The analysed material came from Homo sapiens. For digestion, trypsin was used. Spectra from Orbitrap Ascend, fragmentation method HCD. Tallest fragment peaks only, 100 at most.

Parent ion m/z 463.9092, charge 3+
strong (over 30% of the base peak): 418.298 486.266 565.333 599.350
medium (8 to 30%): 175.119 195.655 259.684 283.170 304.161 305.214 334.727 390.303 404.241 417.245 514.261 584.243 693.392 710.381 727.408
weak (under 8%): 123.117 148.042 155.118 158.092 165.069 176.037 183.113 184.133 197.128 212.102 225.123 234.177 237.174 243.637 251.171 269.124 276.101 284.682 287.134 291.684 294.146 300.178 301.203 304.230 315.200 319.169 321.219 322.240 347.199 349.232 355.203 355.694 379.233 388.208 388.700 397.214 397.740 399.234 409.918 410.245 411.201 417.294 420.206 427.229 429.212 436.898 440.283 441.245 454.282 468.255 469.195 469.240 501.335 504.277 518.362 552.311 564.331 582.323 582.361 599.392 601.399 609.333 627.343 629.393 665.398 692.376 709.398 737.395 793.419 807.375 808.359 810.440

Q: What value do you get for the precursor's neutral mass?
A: First m/z − 1.00728, then × 3: 1388.706 Da.

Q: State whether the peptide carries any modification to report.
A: Yes, list a TMTpro tag on the N-terminus, oxidation on M2 and phosphorylation on S5.

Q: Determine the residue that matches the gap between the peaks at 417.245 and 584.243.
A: The step is 166.998; serine (S) with phosphorylation has residue mass 166.998 and matches it.

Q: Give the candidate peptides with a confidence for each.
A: (tmtpro)-IM(ox)QLS(ph)LER 0.99

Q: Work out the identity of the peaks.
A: b1 418.298 | y4-H3PO4 486.266 | y5-H3PO4 599.350 | b2 565.333 | y1 175.119 | b3 693.392 | a1 390.303 | y6-H3PO4 727.408 | whole tag 305.214 | y3 417.245 | y2 304.161 | y4 584.243 | b2-CH4SO 501.335 | b3-CH4SO 629.393 | a3 665.398 | y1-NH3 158.092 | y2-NH3 287.134 | int(M(ox)Q) 276.101 | y6-NH3 808.359 | y5-H3PO4^2+ 300.178 | y6-H2O 807.375 | y4-H3PO4^2+ 243.637 | y3-H2O 399.234

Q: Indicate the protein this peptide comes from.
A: Angiomotin-like protein 1 (AMOTL1, Q8IY63), residues 265 to 272.

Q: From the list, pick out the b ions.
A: b1, b2 and b3.

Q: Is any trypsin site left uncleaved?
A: None present.

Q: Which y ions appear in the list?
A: y1, y2, y3 and y4.